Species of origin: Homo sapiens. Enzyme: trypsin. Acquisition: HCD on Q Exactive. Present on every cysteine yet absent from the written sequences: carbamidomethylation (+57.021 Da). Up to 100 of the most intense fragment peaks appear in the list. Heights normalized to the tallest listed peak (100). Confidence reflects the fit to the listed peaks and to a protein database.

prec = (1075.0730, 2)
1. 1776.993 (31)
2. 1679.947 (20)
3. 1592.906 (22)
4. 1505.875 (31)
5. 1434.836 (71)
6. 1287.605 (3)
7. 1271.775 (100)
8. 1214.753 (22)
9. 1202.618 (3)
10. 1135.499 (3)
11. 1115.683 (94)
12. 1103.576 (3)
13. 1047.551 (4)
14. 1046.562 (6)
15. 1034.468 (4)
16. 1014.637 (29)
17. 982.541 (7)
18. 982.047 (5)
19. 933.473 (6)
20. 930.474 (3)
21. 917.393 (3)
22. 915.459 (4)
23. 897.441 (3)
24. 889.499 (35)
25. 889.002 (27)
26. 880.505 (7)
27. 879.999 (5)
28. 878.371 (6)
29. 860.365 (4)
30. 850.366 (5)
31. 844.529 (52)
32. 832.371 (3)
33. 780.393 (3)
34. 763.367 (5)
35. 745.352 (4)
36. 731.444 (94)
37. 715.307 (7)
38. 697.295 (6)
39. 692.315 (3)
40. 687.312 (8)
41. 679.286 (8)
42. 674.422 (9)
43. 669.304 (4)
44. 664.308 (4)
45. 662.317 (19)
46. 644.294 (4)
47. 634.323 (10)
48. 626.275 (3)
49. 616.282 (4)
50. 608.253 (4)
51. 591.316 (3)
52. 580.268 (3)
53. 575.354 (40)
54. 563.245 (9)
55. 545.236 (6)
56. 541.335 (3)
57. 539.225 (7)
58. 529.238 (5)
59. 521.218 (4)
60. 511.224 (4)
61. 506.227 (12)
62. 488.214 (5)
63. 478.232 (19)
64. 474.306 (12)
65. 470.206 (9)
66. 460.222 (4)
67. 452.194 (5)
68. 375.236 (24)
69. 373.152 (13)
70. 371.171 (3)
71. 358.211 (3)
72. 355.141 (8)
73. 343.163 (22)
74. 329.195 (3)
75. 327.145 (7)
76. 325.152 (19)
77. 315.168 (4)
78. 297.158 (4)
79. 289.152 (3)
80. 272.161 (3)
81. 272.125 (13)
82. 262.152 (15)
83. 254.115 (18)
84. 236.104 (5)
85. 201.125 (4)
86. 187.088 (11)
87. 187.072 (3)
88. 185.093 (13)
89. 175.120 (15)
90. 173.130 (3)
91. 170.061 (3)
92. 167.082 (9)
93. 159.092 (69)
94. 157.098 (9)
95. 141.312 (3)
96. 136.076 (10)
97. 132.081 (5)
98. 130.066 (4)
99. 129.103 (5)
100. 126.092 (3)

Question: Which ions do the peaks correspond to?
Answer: [(175.12, "y1"), (262.15, "y2"), (375.24, "y3"), (474.31, "y4"), (575.35, "y5"), (674.42, "y6"), (731.44, "y7"), (844.53, "y8"), (1014.64, "y9"), (1115.68, "y10"), (1214.75, "y11"), (1271.78, "y12"), (1434.84, "y13"), (1505.88, "y14"), (1592.91, "y15"), (1679.95, "y16"), (1776.99, "y17"), (889.00, "y17++"), (982.05, "y18++"), (187.07, "b2"), (373.15, "b3"), (470.21, "b4"), (715.31, "b7"), (878.37, "b8"), (1034.47, "b10"), (358.21, "y3-NH3"), (880.00, "y17-H2O++"), (355.14, "b3-H2O"), (452.19, "b4-H2O"), (539.23, "b5-H2O"), (697.30, "b7-H2O"), (860.37, "b8-H2O"), (1287.61, "b12-H2O"), (687.31, "a7"), (129.10, "int. GV-CO"), (157.10, "int. GV"), (167.08, "int. PS-H2O"), (173.13, "int. VT-CO"), (185.09, "int. PS"), (201.13, "int. VT"), (254.12, "int. PSS-H2O"), (272.13, "int. PSS"), (272.16, "int. TK[Acetyl]"), (343.16, "int. PSSA"), (371.17, "int. WPS"), (506.23, "int. PSSAY"), (563.25, "int. PSSAYG"), (126.09, "Imm-K(ac)-NH3"), (136.08, "Imm-Y"), (159.09, "Imm-W"), (880.51, "y17-H2O++ M+1"), (889.50, "y17++ M+1"), (982.54, "y18++ M+1")]

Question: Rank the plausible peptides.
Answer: EGWPSSAYGVTK[Acetyl]IGVTVLSR [0.90]